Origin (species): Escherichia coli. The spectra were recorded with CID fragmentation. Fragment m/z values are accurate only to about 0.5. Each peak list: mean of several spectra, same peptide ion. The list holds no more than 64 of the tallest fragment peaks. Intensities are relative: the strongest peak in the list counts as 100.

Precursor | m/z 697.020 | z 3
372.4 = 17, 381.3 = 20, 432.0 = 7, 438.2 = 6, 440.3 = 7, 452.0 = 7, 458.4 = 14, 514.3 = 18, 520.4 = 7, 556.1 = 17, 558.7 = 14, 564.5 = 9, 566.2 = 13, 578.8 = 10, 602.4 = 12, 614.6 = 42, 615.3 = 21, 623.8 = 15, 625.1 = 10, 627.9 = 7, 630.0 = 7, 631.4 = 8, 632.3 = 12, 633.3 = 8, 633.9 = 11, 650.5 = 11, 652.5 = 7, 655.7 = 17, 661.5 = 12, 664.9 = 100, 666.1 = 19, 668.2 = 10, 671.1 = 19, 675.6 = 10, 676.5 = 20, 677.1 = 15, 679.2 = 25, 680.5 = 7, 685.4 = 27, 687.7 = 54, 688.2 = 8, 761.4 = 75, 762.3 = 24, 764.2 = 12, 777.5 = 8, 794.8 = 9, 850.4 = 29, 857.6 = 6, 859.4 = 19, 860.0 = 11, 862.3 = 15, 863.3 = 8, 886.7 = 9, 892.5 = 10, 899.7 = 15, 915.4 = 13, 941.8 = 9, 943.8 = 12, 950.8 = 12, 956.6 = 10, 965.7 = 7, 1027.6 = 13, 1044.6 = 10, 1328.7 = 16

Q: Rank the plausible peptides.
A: TAQELDKAVAEATPYEPAGK, 0.99

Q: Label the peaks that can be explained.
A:
ion	m/z
y4	372.4
y7^2	381.3
y8^2	432.0
b10^2	514.3
b11^2	578.8
b12^2	614.6
y13^2	652.5
b13^2	664.9
y7	761.4
y7 iso1	762.3
b15^2	794.8
b8	857.6
b16^2	859.4
y8	862.3
y8 iso1	863.3
y9-18	915.4
b18^2	943.8
b9	956.6
b10	1027.6
b13	1328.7

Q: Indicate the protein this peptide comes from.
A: PTS system fructose-specific EIIB'BC component (fruA, P20966), residues 192 to 211.

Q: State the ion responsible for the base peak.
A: m/z 664.9 corresponds to b13^2, i.e. the first 13 residues (TAQELDKAVAEAT), charge 2+.